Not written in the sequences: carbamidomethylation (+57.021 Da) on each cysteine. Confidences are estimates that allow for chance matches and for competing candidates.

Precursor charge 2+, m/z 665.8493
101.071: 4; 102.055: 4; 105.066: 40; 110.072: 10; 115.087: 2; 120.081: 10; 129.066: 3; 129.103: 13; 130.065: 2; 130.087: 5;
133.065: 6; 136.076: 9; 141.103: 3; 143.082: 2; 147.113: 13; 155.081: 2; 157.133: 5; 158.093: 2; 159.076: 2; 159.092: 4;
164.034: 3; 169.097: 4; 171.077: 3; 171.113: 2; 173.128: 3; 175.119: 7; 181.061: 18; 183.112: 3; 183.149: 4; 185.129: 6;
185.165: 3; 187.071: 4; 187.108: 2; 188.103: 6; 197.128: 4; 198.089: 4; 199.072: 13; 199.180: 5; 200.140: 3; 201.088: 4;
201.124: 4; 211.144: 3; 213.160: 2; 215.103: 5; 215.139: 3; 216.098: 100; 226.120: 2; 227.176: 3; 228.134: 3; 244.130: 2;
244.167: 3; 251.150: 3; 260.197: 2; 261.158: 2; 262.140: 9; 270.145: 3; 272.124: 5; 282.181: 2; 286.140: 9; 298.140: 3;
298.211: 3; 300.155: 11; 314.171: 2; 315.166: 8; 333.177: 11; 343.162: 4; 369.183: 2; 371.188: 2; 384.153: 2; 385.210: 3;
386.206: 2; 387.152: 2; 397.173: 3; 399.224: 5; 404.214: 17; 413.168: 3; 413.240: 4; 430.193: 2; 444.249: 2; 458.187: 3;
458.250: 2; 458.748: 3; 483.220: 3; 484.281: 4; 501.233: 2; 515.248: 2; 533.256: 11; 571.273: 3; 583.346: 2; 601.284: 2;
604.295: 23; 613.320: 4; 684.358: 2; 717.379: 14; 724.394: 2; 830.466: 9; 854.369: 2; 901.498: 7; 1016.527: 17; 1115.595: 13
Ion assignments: 147.113 -> y1, 262.140 -> y2, 333.177 -> y3, 404.214 -> y4, 533.256 -> y5, 604.295 -> y6, 717.379 -> y7, 830.466 -> y8, 901.498 -> y9, 1016.527 -> y10, 1115.595 -> y11, 216.098 -> b2, 315.166 -> b3, 430.193 -> b4, 501.233 -> b5, 129.103 -> y1-H2O, 130.087 -> y1-NH3, 244.130 -> y2-H2O, 386.206 -> y4-H2O, 515.248 -> y5-H2O, 613.320 -> y12-H2O++, 198.089 -> b2-H2O, 199.072 -> b2-NH3, 298.140 -> b3-NH3, 413.168 -> b4-NH3, 483.220 -> b5-H2O, 188.103 -> a2, 115.087 -> internal AA-CO, 143.082 -> internal AA, 157.133 -> internal AL-CO, 159.076 -> internal DA-CO, 185.129 -> internal AL, 187.071 -> internal DA, 187.108 -> internal VD-CO, 199.180 -> internal LI-CO, 200.140 -> internal QV-CO, 201.088 -> internal AE, 215.103 -> internal VD, 227.176 -> internal LI, 228.134 -> internal QV, 272.124 -> internal AEA, 286.140 -> internal VDA, 298.211 -> internal ALI, 300.155 -> internal DAL, 314.171 -> internal IAE, 343.162 -> internal QVD, 385.210 -> internal IAEA, 387.152 -> internal EAAD, 399.224 -> internal VDAL, 413.240 -> internal DALI, 101.071 -> immonium Q, 102.055 -> immonium E
Match: SQVDALIAEAADK [near certain, 99%]
Formula: C56H95N15O22 | Precursor mass error: +4.8 ppm | Explained intensity: 67% | Bonds covered: 11 of 12 | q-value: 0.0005 | Protein: Charged multivesicular body protein 1b (did-2, Q9TXI3) | Residues: 153-165 | Protein's organism: Caenorhabditis elegans | Residues whose order the peaks leave open: S1-Q2

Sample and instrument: The study's record names Caenorhabditis elegans and Homo sapiens. Proteins were proteolysed with trypsin. MS instrument: Q Exactive HF | fragmentation: HCD.